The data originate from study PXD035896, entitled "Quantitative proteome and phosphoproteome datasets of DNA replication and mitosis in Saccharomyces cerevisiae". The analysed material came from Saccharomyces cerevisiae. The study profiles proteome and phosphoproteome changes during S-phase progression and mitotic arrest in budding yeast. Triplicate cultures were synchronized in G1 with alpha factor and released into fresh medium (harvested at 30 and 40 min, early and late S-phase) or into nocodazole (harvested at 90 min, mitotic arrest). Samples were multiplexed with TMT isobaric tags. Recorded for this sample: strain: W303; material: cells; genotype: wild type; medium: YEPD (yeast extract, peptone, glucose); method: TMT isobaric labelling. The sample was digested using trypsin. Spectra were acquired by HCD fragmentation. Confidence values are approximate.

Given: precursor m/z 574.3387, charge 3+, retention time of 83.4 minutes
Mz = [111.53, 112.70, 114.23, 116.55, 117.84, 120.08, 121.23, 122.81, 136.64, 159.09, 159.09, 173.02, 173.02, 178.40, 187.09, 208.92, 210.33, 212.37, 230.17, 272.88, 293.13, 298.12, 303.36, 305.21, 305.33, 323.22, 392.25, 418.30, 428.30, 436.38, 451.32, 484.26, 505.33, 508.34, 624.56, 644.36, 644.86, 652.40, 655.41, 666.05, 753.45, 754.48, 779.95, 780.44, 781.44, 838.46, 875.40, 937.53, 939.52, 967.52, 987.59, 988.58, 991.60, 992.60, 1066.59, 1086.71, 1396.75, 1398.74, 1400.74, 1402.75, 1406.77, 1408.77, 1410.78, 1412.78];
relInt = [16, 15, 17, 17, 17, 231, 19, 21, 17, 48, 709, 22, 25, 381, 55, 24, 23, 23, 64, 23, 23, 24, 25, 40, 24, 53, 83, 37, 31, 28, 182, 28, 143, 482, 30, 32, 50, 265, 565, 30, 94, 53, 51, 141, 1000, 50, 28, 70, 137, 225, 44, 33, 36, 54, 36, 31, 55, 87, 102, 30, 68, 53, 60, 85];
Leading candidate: [+304.2071]-SLFEWVFGK[+304.2071]
Probability: 99%
Modifications: a TMTpro tag on the N-terminus and a TMTpro tag on K9 | Calculated mass: 1719.9845 Da | Precursor error: +5.7 ppm | Bond coverage: 8 of 8 | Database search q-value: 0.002 | Protein match: DOA4-independent degradation protein 4 (DID4, P36108) | Protein positions: 2-10 | Protein's organism: Saccharomyces cerevisiae | Observed mass: 1719.994 Da
Matched peaks: 451.32 y1, 508.34 y2, 655.41 y3, 754.48 y4, 392.25 b1, 505.33 b2, 652.40 b3, 781.44 b4, 967.52 b5, 1066.59 b6, 753.45 a4, 939.52 a5, 120.08 imm F, 159.09 imm W, 305.21 intact tag